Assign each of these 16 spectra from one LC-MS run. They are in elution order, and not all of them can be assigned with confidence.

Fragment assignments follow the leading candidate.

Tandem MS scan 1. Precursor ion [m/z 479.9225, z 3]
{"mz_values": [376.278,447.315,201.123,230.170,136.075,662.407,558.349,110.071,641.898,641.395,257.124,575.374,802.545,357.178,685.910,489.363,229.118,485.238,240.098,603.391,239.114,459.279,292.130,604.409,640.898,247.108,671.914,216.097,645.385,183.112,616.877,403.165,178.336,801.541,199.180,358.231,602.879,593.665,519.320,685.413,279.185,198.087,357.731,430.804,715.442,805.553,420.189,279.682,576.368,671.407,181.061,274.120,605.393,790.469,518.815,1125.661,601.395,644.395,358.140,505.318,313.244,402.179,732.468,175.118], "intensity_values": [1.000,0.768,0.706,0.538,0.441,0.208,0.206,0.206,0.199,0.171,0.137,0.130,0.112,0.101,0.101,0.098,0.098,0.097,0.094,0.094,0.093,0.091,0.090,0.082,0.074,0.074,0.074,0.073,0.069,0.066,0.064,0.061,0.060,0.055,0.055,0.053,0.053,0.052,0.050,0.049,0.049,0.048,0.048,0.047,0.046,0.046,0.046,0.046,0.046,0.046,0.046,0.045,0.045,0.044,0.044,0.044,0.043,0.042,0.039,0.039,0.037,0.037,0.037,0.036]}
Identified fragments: immonium Y (136.075); internal-QS-H2O (198.087); a2 (201.123); internal-QS (216.097); b2 (229.118); cleaved tag (230.170); internal-QQ (257.124); internal-QY (292.130); b3 (357.178); y1 (376.278); internal-QQY (420.189); y2 (447.315); b4 (485.238); y3-NH3 (558.349); y3 (575.374); y4-H2O (644.395); y4-NH3 (645.385); y4 (662.407); y5 (790.469)
Call: DLQQYQSQAK(tmt) 99%
Intensity explained: 61%; Bond coverage: 8 of 9; Protein match: Vesicle-trafficking protein SEC22b (SEC22B, O75396); Precursor neutral mass: 1436.746 Da

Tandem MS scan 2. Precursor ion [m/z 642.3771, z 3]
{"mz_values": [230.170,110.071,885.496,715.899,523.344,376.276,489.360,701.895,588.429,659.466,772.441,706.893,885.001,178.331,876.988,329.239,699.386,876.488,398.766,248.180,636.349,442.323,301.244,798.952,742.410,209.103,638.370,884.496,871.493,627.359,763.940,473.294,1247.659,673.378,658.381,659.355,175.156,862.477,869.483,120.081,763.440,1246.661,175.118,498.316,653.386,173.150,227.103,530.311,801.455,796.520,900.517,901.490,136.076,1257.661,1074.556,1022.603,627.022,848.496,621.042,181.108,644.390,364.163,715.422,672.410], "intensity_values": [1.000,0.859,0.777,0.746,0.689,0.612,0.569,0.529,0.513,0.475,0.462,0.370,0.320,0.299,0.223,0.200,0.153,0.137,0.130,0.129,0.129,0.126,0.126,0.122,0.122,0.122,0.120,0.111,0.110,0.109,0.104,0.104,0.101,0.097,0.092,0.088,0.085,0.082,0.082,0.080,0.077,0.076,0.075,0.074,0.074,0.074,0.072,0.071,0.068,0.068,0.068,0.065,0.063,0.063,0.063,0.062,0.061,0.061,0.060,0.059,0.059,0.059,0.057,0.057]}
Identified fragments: immonium F (120.081); cleaved tag (230.170); a1 (301.244); b1 (329.239); y1 (376.276); b2 (442.323); y4²⁺ (498.316); y2 (523.344); y6²⁺ (627.359); y3 (638.370); b4 (672.410); b8²⁺ (701.895); y8²⁺ (742.410); y9²⁺ (798.952); b5 (801.455)
Call: (tmt)-VITEEEK(tmt)N(deam)FK(tmt) 99%
Intensity explained: 31%; Bond coverage: 8 of 9; Protein match: Large ribosomal subunit protein eL13 (RPL13, P26373); Precursor neutral mass: 1924.109 Da

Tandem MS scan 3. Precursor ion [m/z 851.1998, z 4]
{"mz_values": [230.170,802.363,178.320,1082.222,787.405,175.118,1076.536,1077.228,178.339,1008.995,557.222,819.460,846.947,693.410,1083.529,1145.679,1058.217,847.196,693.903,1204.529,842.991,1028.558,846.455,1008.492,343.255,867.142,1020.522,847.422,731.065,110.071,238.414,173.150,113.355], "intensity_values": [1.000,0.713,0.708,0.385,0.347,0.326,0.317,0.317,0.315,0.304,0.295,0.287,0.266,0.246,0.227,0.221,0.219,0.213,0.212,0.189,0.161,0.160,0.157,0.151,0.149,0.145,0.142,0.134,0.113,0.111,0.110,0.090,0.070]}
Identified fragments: immonium H (110.071); y1 (175.118); cleaved tag (230.170); b1 (343.255); b8²⁺ (693.410); b5 (787.405); y8 (802.363); p-H2O⁴⁺ (846.455); b16³⁺ (867.142); y16²⁺ (1008.492); y16²⁺+i (1008.995); b7 (1028.558); y11 (1204.529)
Call: (tmt)-IGEEEIQK(tmt)PEEK(tmt)VTWDGHSGSMAR isolated at M+1 90%
Intensity explained: 45%; Bond coverage: 7 of 23; Protein match: Splicing factor 3A subunit 1 (SF3A1, Q15459); Precursor neutral mass: 3400.770 Da (M+1 peak)

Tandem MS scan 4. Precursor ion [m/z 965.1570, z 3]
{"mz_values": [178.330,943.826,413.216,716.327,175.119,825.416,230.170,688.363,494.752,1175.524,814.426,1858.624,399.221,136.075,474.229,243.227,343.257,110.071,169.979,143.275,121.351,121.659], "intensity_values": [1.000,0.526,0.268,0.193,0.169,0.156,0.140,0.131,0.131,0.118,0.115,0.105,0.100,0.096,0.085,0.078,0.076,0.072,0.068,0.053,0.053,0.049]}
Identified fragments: immonium H (110.071); immonium Y (136.075); y1 (175.119); cleaved tag (230.170); b1 (343.257); b5²⁺ (413.216); b6²⁺ (494.752); b4 (688.363); y7 (716.327); b5 (825.416)
Call: (tmt)-IC(cam)ANHYITPM(ox)MELK(tmt)PNAGSDR isolated at M+1 45%; alternatively (tmt)-IC(cam)ANHYITPMM(ox)ELK(tmt)PNAGSDR isolated at M+1 40%
Positional isomers that this scan does not fully resolve.
Protein match: Ran-specific GTPase-activating protein (RANBP1, P43487); Precursor neutral mass: 2892.449 Da (M+1 peak)

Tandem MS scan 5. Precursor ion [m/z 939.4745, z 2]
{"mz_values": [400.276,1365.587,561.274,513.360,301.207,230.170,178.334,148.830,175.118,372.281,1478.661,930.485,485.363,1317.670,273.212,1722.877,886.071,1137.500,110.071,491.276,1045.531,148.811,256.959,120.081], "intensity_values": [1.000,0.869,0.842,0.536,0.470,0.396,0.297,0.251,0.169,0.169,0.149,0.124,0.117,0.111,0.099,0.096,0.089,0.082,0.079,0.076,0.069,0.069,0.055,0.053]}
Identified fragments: y1 (175.118); cleaved tag (230.170); a1 (273.212); b1 (301.207); a2 (372.281); b2 (400.276); a3 (485.363); b3 (513.360); y6 (561.274); y11 (1137.500); b10 (1317.670); y13 (1365.587); y14 (1478.661)
Call: (tmt)-AVIPMSC(cam)ITN(deam)GSGANR 90%
Intensity explained: 80%; Bond coverage: 6 of 15; Protein match: Echinoderm microtubule-associated protein-like 4 (EML4, Q9HC35); Precursor neutral mass: 1876.934 Da

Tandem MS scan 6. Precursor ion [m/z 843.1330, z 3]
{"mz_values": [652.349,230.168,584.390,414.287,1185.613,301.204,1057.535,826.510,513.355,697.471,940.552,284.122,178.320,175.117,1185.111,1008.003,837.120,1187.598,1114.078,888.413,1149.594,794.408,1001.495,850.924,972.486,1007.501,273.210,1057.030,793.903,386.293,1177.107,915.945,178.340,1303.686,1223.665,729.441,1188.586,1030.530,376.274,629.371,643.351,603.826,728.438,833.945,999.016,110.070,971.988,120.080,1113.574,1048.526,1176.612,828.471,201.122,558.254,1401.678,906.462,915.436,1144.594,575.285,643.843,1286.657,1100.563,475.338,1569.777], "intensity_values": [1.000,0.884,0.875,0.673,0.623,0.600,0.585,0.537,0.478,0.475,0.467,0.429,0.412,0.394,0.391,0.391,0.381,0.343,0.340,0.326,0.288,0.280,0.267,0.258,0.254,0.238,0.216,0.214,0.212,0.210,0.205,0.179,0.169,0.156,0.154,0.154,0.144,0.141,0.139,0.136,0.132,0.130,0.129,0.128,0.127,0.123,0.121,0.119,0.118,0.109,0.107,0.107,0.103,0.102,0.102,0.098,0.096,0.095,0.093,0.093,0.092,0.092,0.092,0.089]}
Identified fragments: y1 (175.117); internal-IS (201.122); cleaved tag (230.168); a1 (273.210); internal-PAD (284.122); b1 (301.204); a2 (386.293); b2 (414.287); b3 (513.355); y5-NH3 (558.254); y5 (575.285); b4 (584.390); y12-H2O²⁺ (643.351); y12-NH3²⁺ (643.843); y12²⁺ (652.349); b5 (697.471); y15²⁺ (793.903); y15²⁺+i (794.408); b6 (826.510); p-NH3³⁺ (837.120); y16²⁺ (850.924); y8-NH3 (888.413); y17²⁺ (915.436); y17²⁺+i (915.945); b7 (940.552); y18²⁺ (971.988); y18²⁺+i (972.486); y9-NH3 (1001.495); y19²⁺ (1007.501); y19²⁺+i (1008.003); y20-NH3²⁺ (1048.526); y20²⁺ (1057.030); y20²⁺+i (1057.535); y10-NH3 (1100.563); y21²⁺ (1113.574); y21²⁺+i (1114.078); b21²⁺ (1176.612); b21²⁺+i (1177.107); y11-NH3 (1187.598); b10 (1223.665); y12-NH3 (1286.657); y12 (1303.686); y13-NH3 (1401.678); y15-NH3 (1569.777)
Call: (tmt)-AIVAIENPADVSVISSRNTGQR isolated at M+1 90%
Intensity explained: 78%; Bond coverage: 10 of 21; Precursor neutral mass: 2526.377 Da (M+1 peak)

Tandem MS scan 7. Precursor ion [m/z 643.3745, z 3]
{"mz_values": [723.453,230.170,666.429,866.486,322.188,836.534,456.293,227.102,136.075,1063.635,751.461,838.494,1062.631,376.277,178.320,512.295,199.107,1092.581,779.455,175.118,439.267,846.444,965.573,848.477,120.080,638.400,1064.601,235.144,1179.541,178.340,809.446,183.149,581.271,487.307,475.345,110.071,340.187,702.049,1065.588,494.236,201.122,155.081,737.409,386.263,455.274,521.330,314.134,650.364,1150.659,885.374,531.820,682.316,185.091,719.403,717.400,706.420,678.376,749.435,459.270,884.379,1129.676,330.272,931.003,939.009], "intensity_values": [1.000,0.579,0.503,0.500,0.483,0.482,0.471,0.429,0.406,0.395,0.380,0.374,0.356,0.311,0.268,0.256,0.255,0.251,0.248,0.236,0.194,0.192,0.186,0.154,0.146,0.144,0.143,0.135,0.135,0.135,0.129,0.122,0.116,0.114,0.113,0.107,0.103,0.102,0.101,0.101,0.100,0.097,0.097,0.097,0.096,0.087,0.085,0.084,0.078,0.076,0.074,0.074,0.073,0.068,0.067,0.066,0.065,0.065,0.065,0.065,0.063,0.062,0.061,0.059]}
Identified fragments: internal-GP (155.081); y1 (175.118); internal-SP (185.091); internal-PE-CO (199.107); internal-LS (201.122); internal-PE (227.102); internal-SPE (314.134); internal-PEL (340.187); y4-NH3 (439.267); b4 (455.274); y4 (456.293); b5 (512.295); y10²⁺ (531.820); y6 (666.429); y7-NH3 (706.420); y7 (723.453); a8 (751.461); b8 (779.455); y8 (836.534); a9 (838.494); b9-H2O (848.477); b9 (866.486); y9 (965.573); y10 (1062.631); y10+i (1063.635); b11 (1092.581)
Call: RNALGPGLSPELGPLPALR 99%
Intensity explained: 58%; Bond coverage: 10 of 18; Protein match: Leucine-rich repeat-containing protein 47 (LRRC47, Q8N1G4); Precursor neutral mass: 1927.102 Da

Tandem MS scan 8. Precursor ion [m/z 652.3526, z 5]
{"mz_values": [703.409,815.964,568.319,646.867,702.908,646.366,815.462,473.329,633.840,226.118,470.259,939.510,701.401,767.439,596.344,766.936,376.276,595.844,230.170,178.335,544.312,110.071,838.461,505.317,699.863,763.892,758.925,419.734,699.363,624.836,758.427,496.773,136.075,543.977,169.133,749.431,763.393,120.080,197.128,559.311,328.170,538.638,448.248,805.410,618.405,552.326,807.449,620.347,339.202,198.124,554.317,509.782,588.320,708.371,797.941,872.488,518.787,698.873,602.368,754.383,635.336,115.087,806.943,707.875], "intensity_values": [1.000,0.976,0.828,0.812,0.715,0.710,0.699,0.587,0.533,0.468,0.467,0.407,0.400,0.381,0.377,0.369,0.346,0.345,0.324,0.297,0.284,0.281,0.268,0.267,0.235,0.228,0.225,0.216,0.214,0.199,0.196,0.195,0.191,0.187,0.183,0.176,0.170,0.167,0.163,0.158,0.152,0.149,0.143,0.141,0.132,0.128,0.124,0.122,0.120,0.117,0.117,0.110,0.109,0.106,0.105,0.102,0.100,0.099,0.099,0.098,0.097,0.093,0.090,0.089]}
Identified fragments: immonium H (110.071); internal-PV-CO (169.133); internal-PV (197.128); internal-PQ-CO (198.124); internal-PQ (226.118); cleaved tag (230.170); internal-PVM (328.170); internal-PQL (339.202); y1 (376.276); b5²⁺ (419.734); b6²⁺ (470.259); y2 (473.329); b7-H2O²⁺ (509.782); b7²⁺ (518.787); y12³⁺ (543.977); y12³⁺+i (544.312); y7²⁺ (552.326); b8-H2O²⁺ (559.311); b8²⁺ (568.319); b3 (588.320); y8²⁺ (595.844); y8²⁺+i (596.344); y3 (602.368); y14³⁺ (620.347); b9-H2O²⁺ (624.836); b9²⁺ (633.840); y9²⁺ (646.366); y9²⁺+i (646.867); b10²⁺ (699.363); b10²⁺+i (699.863); b4 (701.401); y10²⁺ (702.908); y10²⁺+i (703.409); b11-H2O²⁺ (754.383); y11-NH3²⁺ (758.427); y11-NH3²⁺+i (758.925); b11²⁺ (763.393); b11²⁺+i (763.892); y11²⁺ (766.936); y11²⁺+i (767.439); y12-NH3²⁺ (806.943); y12-NH3²⁺+i (807.449); y12²⁺ (815.462); y12²⁺+i (815.964); b5 (838.461); y5-NH3 (872.488); b6 (939.510)
Call: (tmt)-EQTLHTPVMMQTPQLTSTIMREPK(tmt) isolated at M+2 99%
Intensity explained: 86%; Bond coverage: 18 of 23; Protein match: Cohesin subunit SA-2 (STAG2, Q8N3U4); Precursor neutral mass: 3256.727 Da (M+2 peak)

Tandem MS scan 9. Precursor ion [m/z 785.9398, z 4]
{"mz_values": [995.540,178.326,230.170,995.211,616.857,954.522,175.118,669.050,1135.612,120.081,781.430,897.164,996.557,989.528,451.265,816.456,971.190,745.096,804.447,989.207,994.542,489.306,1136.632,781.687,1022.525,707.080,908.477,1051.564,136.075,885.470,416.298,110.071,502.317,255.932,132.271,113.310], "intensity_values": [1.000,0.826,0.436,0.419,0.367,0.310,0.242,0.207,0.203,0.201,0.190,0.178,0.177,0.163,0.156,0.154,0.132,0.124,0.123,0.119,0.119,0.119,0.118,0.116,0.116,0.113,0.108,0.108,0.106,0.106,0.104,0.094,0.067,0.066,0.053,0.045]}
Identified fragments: immonium Y (136.075); y1 (175.118); cleaved tag (230.170); y3 (451.265); b7²⁺ (616.857); b12³⁺ (669.050); p-NH3⁴⁺ (781.430); p-NH3⁴⁺+i (781.687); y11²⁺ (804.447); b16³⁺ (816.456); b18³⁺ (897.164); y7 (908.477); y14²⁺ (954.522); b20³⁺ (989.207); y8 (1022.525); y9 (1135.612)
Call: (tmt)-SAVC(cam)K(tmt)LDSVNK(tmt)DLNSQLEYLR isolated at M+1 90%
Intensity explained: 43%; Bond coverage: 8 of 20; Protein match: Structural maintenance of chromosomes flexible hinge domain-containing protein 1 (SMCHD1, A6NHR9); Precursor neutral mass: 3139.730 Da (M+1 peak)

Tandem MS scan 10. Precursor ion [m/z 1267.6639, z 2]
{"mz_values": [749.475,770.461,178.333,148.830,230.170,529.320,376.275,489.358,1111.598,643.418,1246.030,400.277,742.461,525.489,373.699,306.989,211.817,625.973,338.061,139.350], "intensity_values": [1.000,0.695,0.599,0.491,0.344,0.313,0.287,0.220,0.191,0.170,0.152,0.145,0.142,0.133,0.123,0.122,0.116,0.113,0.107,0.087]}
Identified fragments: cleaved tag (230.170); y1 (376.275); b2 (400.277); y2 (489.358); b3 (529.320); a5 (742.461); y4 (749.475); b5 (770.461)
Call: (tmt)-GLELQPQDNNGLC(cam)DPYIK(tmt) isolated at M+2 90%
Intensity explained: 57%; Bond coverage: 6 of 17; Protein match: Myoferlin (MYOF, Q9NZM1); Precursor neutral mass: 2533.313 Da (M+2 peak)

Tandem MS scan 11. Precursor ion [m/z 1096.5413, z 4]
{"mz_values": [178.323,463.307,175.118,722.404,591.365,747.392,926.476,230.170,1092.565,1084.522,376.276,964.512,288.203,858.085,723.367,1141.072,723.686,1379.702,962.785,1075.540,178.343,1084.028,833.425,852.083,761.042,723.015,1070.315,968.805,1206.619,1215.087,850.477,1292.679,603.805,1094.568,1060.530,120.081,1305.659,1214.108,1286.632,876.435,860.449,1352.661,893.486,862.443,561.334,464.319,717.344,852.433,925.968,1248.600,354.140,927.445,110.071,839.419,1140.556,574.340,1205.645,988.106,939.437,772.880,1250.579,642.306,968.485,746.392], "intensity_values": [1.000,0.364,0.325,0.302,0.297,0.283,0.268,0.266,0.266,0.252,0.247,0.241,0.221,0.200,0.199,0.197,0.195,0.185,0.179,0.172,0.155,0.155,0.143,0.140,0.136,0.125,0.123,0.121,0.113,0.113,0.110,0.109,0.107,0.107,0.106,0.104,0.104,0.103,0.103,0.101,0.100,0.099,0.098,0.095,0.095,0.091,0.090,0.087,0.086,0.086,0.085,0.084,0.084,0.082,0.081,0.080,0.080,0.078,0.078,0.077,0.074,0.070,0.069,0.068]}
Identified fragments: immonium H (110.071); immonium F (120.081); cleaved tag (230.170); y1 (376.276); y2 (463.307); b3 (561.334); y3-NH3 (574.340); y3 (591.365); y4 (722.404); b19³⁺ (723.015); b5 (747.392); y5-NH3 (833.425); y5 (850.477); b14²⁺ (876.435); b15²⁺ (925.968); b15²⁺+i (926.476); b25³⁺ (939.437); y6 (964.512); y7-NH3 (1075.540); b19²⁺ (1084.028); b19²⁺+i (1084.522); y7 (1092.565); b20²⁺ (1140.556); y8 (1205.645); b9 (1206.619); b21²⁺ (1214.108); b22-H2O²⁺ (1248.600); y9 (1292.679); b10 (1305.659); y10 (1379.702)
Call: (tmt)-SMIGEPTNFVHTAHVGSGDLFSGMNSVSSIQNQMQSK(tmt) isolated at M+2 98%
Intensity explained: 50%; Bond coverage: 20 of 36; Protein match: CDC42 small effector protein 2 (CDC42SE2, Q9NRR3); Precursor neutral mass: 4382.136 Da (M+2 peak)

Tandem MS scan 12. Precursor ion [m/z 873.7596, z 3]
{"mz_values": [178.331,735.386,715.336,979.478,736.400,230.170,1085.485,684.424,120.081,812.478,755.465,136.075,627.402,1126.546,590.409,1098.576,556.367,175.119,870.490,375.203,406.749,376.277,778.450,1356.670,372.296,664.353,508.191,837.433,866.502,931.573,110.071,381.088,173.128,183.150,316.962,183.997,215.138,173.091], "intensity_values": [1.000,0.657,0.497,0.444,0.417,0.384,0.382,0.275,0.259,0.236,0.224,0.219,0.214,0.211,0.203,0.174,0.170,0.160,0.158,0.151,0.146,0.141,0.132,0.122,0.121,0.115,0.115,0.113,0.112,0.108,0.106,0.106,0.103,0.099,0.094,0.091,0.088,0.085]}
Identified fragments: immonium F (120.081); cleaved tag (230.170); b3 (556.367); b4 (627.402); b5 (684.424); b6 (755.465); b7 (812.478); b11 (1098.576); b15 (1356.670)
Call: (tmt)-LNVAGAGGGGDSGGGPGAATDGNFTAGLA isolated at M+1 90%
Intensity explained: 24%; Bond coverage: 7 of 28; Protein match: Zinc finger and BTB domain-containing protein 7A (ZBTB7A, O95365); Precursor neutral mass: 2618.257 Da (M+1 peak)

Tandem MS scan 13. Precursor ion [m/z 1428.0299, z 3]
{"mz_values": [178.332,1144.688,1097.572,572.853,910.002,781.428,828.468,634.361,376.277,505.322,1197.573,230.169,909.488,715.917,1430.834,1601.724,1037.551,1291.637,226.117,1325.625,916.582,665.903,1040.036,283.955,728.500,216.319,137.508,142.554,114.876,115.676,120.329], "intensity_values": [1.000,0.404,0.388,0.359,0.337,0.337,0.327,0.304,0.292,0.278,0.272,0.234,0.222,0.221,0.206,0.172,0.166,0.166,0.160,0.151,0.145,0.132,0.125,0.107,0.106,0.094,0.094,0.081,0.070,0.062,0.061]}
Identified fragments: internal-PQ (226.117); cleaved tag (230.169); y1 (376.277); y2 (505.322); b6²⁺ (572.853); y3 (634.361); b9²⁺ (715.917); y4 (781.428); b11²⁺ (828.468); y5 (909.488); b12²⁺ (910.002); b4 (916.582); y6 (1037.551); b14²⁺ (1040.036); b6 (1144.688); y7 (1197.573); y8 (1325.625); b9 (1430.834); y10 (1601.724)
Call: (tmt)-SLK(tmt)ELDQGTPQYMENMEQVFEQC(cam)QQFEEK(tmt) isolated at M+1 90%; alternatively (tmt)-SLK(tmt)ELDQGTPQYMEN(deam)MEQVFEQC(cam)QQFEEK(tmt) 5%
The 1 Da shift has two readings: isotope or deamidation.
Intensity explained: 67%; Bond coverage: 15 of 28; Protein match: Protein kinase C and casein kinase substrate in neurons protein 2 (PACSIN2, Q9UNF0); Precursor neutral mass: 4281.068 Da (M+1 peak)

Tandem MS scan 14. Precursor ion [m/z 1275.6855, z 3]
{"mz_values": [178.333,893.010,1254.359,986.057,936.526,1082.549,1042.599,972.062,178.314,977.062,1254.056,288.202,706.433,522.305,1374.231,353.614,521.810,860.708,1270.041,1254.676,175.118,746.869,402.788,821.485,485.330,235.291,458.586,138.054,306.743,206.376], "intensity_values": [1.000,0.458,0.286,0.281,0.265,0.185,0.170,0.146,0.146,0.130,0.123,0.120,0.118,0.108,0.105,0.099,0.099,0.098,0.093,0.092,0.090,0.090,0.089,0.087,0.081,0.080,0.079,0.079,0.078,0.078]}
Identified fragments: y1 (175.118); b3 (485.330); y4 (522.305); y6 (706.433); b14²⁺ (893.010); b15²⁺ (936.526); b16-H2O²⁺ (977.062); b16²⁺ (986.057); b17²⁺ (1042.599); y10 (1082.549)
Call: (tmt)-AALSAGK(tmt)VSPETVDSVIM(ox)GNVLQSSSDAIYLAR isolated at M+1 70%; alternatively (tmt)-AALSAGK(tmt)VSPETVDSVIM(ox)GN(deam)VLQSSSDAIYLAR 10%; alternatively (tmt)-AALSAGK(tmt)VSPETVDSVIM(ox)GNVLQ(deam)SSSDAIYLAR 5%
The 1 Da shift has two readings: isotope or deamidation.
Protein match: 3-ketoacyl-CoA thiolase, mitochondrial (ACAA2, P42765); Precursor neutral mass: 3824.035 Da (M+1 peak)

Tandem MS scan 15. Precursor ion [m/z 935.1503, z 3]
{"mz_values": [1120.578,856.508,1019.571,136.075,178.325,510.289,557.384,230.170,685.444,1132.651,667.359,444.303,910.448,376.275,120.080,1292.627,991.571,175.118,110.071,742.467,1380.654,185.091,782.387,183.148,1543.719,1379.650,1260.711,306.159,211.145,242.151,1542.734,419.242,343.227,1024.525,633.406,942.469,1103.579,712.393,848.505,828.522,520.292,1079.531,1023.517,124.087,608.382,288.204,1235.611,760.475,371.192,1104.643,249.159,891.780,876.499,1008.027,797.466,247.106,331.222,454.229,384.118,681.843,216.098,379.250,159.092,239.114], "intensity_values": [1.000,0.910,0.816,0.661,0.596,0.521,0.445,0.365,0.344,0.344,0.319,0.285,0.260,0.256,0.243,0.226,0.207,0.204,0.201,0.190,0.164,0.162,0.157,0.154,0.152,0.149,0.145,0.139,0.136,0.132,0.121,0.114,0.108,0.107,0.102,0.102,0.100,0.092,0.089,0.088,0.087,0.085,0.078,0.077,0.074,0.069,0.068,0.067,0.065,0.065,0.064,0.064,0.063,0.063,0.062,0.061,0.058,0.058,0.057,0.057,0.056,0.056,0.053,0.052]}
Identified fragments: immonium F (120.080); immonium Y (136.075); y1 (175.118); internal-PL-CO (183.148); internal-PL (211.145); cleaved tag (230.170); internal-LQ (242.151); y2 (306.159); b1 (331.222); y3 (419.242); b2 (444.303); internal-DPLQ (454.229); y4 (520.292); b3 (557.384); y5 (667.359); b4 (685.444); b5 (742.467); y6 (782.387); b6 (856.508); y7 (910.448); a7 (991.571); b7 (1019.571); y8 (1023.517); y8+i (1024.525); y9 (1120.578); b8 (1132.651); y10 (1235.611); b9 (1260.711); y11 (1292.627); y12 (1379.650); y12+i (1380.654); y13 (1542.734)
Call: (tmt)-TILQGNYIQYSGDPLQDFTLMR isolated at M+1 99%
Intensity explained: 70%; Bond coverage: 21 of 21; Protein match: CCAAT/enhancer-binding protein zeta (CEBPZ, Q03701); Precursor neutral mass: 2802.429 Da (M+1 peak)

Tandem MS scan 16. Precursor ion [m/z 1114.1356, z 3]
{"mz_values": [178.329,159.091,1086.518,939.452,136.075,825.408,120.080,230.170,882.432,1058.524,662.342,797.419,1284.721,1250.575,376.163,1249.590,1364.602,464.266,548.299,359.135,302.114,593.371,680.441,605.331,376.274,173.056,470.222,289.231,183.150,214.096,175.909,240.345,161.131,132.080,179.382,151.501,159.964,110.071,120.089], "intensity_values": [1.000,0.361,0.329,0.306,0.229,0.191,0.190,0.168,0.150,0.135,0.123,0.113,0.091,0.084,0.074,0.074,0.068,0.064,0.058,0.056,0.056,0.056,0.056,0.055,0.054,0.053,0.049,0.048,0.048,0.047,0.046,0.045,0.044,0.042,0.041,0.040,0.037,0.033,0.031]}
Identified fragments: immonium F (120.080); immonium Y (136.075); immonium W (159.091); y2-NH3 (173.056); cleaved tag (230.170); internal-DW (302.114); y3-NH3 (359.135); y3 (376.163); b4 (548.299); b5 (605.331); b6 (662.342); a7 (797.419); b7 (825.408); b8 (882.432); b9 (939.452); a10 (1058.524); b10 (1086.518); b11 (1249.590); b12 (1364.602)
Call: (tmt)-GFGGGGYGGFYN(deam)SDGYGGNYNSQGVDWWGN isolated at M+1 55%; alternatively (tmt)-GFGGGGYGGFYNSDGYGGN(deam)YNSQGVDWWGN isolated at M+1 15%; alternatively (tmt)-GFGGGGYGGFYNSDGYGGNYN(deam)SQGVDWWGN isolated at M+1 10%
Precursor neutral mass: 3339.385 Da (M+1 peak)

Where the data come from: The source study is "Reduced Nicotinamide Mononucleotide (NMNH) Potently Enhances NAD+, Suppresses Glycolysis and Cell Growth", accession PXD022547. This one is from Homo sapiens. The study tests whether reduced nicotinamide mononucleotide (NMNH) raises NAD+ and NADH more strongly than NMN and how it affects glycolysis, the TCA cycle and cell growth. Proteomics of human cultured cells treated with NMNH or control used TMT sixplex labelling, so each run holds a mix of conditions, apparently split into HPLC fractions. Recorded for this sample: material: cultured cells. The proteins were cleaved with trypsin. Measured on Orbitrap Fusion Lumos (HCD).